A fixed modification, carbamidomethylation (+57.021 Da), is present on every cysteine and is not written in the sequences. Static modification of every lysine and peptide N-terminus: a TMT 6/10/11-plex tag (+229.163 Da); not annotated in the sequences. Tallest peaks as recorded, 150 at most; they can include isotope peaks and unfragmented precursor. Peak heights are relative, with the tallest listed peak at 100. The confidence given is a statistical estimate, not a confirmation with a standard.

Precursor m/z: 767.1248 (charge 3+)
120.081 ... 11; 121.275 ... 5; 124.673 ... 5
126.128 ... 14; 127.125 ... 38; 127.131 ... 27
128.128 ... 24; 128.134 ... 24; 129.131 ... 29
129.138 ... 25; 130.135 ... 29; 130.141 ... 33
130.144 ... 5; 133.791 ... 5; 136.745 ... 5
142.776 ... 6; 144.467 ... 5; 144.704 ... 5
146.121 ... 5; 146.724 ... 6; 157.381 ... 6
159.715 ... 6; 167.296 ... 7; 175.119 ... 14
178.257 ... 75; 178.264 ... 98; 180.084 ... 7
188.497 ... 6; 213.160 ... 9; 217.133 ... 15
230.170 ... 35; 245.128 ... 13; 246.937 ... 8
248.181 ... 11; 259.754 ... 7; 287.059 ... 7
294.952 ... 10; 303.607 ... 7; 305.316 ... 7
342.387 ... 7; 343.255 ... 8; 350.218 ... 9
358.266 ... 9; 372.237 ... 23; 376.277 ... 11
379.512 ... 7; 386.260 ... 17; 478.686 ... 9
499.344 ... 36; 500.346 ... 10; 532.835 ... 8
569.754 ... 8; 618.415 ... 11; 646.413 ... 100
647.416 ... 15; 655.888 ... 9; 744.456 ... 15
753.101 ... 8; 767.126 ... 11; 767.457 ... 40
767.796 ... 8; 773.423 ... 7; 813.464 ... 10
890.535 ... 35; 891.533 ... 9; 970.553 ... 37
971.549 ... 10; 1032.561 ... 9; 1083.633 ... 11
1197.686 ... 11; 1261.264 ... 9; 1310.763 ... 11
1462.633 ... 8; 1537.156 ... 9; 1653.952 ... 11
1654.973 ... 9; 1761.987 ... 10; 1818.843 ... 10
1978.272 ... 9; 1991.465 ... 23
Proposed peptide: GVLFPFVLNLPEKPDR
How sure: high, 99%
Modified residues: only the fixed ones | Precursor error: +0.9 ppm | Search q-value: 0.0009 | Source protein: Kelch repeat and BTB (POZ) domain containing 11 (LOC113832362, A0A8C2LSA9) | Residues: 610-625 | Precursor neutral mass: 2298.353 Da
Fragment assignments:
  120.081 imm(F)
  126.128 reporter ion
  127.125 reporter ion
  127.131 reporter ion
  128.128 reporter ion
  128.134 reporter ion
  129.131 reporter ion
  129.138 reporter ion
  130.135 reporter ion
  130.141 reporter ion
  130.144 reporter ion
  175.119 y1
  230.170 whole tag
  358.266 a2
  386.260 b2
  499.344 b3
  500.346 b3 M+1
  618.415 a4
  646.413 b4
  647.416 b4 M+1
  655.888 y9^2
  744.456 y4
  767.126 p^3
  890.535 b6
  891.533 b6 M+1
  970.553 y6
  971.549 y6 M+1
  1083.633 y7
  1197.686 y8
  1310.763 y9
  1653.952 y12

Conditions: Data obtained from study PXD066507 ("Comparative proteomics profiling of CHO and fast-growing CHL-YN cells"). Sample source (organism): Cricetulus griseus. The digestion used trypsin. The fragmentation method was HCD, and the measurements were made on Orbitrap Fusion Lumos.